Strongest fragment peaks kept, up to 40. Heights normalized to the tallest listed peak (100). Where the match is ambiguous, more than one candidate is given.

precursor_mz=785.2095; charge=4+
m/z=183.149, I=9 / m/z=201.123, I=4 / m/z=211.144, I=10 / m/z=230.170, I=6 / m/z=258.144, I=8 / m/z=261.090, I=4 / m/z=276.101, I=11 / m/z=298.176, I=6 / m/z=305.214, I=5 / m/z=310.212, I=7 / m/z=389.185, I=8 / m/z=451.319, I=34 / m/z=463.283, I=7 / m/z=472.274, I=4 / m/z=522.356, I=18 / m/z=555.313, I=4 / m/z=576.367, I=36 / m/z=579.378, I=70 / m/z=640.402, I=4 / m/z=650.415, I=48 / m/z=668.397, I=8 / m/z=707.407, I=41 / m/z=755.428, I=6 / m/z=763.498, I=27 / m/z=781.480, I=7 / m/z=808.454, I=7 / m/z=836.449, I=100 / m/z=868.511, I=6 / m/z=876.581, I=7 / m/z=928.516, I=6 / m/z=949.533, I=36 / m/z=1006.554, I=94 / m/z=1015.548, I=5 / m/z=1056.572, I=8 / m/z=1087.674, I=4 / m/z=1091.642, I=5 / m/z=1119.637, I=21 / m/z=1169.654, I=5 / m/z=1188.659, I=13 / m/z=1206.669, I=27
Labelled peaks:
| m/z | ion |
|---|---|
| 183.149 | internal PI-CO |
| 201.123 | internal IS |
| 211.144 | internal PI |
| 258.144 | internal GIS |
| 261.090 | internal ME |
| 276.101 | internal M(ox)Q |
| 298.176 | internal ISP |
| 305.214 | tag ion |
| 310.212 | internal PIV |
| 389.185 | internal IM(ox)Q |
| 451.319 | y(1)+ |
| 463.283 | b(2)+ |
| 522.356 | y(2)+ |
| 555.313 | internal PIVTSG |
| 576.367 | b(3)+ |
| 579.378 | y(3)+ |
| 650.415 | y(4)+ |
| 707.407 | b(4)+ |
| 763.498 | y(5)+ |
| 808.454 | a(5)+ |
| 836.449 | b(5)+ |
| 876.581 | y(6)+ |
| 949.533 | b(6)+ |
| 1006.554 | b(7)+ |
| 1087.674 | y(8)-CH4SO+ |
| 1091.642 | a(8)+ |
| 1119.637 | b(8)+ |
| 1188.659 | b(9)-H2O+ |
| 1206.669 | b(9)+ |
Possible peptides:
* (tmtpro)-GTLMELGISPIVTSGLIM(ox)QLLAGAK(tmtpro) 99%
Modified residues: a TMTpro tag on the N-terminus, oxidation on M18 and a TMTpro tag on K25 | Precursor error: -0.4 ppm | Intensity explained: 91% | Neutral mass: 3136.809 Da | Order not shown by the fragments: G1-T2, P10-Q19

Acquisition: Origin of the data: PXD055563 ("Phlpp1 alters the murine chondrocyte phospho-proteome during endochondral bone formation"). The sample is from Mus musculus. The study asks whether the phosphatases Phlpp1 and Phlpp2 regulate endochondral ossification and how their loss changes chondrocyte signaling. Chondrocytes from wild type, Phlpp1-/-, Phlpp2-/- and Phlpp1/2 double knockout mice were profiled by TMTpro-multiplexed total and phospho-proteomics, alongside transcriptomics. Conditions of this sample: material: chondrocytes; extract: total protein (unenriched); fraction: 09. The protease used was trypsin. Run on Orbitrap Fusion Lumos.